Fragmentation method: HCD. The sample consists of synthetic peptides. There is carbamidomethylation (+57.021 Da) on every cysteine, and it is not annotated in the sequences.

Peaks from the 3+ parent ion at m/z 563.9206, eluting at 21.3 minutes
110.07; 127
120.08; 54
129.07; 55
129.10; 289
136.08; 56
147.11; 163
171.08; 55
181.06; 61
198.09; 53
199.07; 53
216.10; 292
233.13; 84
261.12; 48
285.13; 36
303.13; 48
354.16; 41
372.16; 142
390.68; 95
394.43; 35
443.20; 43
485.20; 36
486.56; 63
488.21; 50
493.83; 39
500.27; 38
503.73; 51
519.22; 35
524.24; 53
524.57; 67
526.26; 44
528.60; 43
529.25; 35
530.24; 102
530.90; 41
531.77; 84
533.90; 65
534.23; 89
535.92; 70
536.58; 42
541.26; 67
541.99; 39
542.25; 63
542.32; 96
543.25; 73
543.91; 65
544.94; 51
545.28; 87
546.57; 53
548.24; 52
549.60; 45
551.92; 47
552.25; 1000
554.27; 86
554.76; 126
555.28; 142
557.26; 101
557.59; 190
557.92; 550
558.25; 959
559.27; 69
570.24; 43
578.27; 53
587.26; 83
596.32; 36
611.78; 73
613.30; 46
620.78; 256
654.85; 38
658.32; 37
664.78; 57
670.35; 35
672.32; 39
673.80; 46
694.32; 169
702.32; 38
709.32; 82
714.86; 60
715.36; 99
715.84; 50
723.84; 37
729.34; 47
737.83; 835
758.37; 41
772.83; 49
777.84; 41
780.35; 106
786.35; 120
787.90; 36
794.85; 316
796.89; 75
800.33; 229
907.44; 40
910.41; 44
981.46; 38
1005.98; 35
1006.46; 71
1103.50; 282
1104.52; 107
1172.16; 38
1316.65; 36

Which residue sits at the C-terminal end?
Residue: lysine (K).

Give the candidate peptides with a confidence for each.
TNSFHPPEAMCRDK
Reliability: near certain, 99%

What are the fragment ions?
y9++ (552.25), parent-NH3+++ (558.25), y12++ (737.83), parent-H2O+++ (557.92), y13++ (794.85), b2 (216.10), y1-H2O (129.10), y9 (1103.50), y10++ (620.78), y11++ (694.32), y1 (147.11), internal SFH (372.16), H immonium (110.07), y13-NH3++ (786.35), y6 (780.35), y13+++ (530.24), y6++ (390.68), b5 (587.26), y5 (709.32), y9-H2O++ (543.25), y10-H2O++ (611.78), y8 (1006.46), F immonium (120.08), b2-NH3 (199.07), y4 (578.27), b2-H2O (198.09), b10-NH3++ (548.24), y8++ (503.73), b3 (303.13), b8 (910.41), b5-NH3 (570.24), internal SFH-H2O (354.16), b9 (981.46), b5-H2O++ (285.13), internal AMCR (519.22)